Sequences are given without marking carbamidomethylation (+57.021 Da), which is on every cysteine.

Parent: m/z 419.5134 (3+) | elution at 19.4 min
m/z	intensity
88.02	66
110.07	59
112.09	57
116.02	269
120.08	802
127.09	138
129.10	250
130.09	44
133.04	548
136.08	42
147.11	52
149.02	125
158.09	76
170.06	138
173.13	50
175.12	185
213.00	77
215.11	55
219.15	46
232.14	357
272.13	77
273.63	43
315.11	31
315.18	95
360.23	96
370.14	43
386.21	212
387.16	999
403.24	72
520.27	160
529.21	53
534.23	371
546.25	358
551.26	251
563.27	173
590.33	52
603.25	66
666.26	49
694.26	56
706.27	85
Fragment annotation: 112.09 [Imm-R-NH3], 120.08 [Imm-F], 133.04 [Imm-C(cam)], 158.09 [y1-NH3], 175.12 [y1], 215.11 [y2-NH3], 232.14 [y2], 272.13 [b2], 273.63 [y4-NH3^2+], 370.14 [b3-NH3], 386.21 [y3-NH3], 387.16 [b3], 403.24 [y3], 534.23 [b4], 546.25 [y4-NH3], 563.27 [y4], 666.26 [a5], 694.26 [b5], 706.27 [y5-NH3]
Potential peptides:
1) RDDFCCK[Carbamyl]GR (prob. 90%)
Intensity explained: 68% | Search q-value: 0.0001 | Species: Dreissena polymorpha

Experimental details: The sample was sourced from Dreissena polymorpha. Protease used: trypsin. For these measurements the instrument was Q Exactive.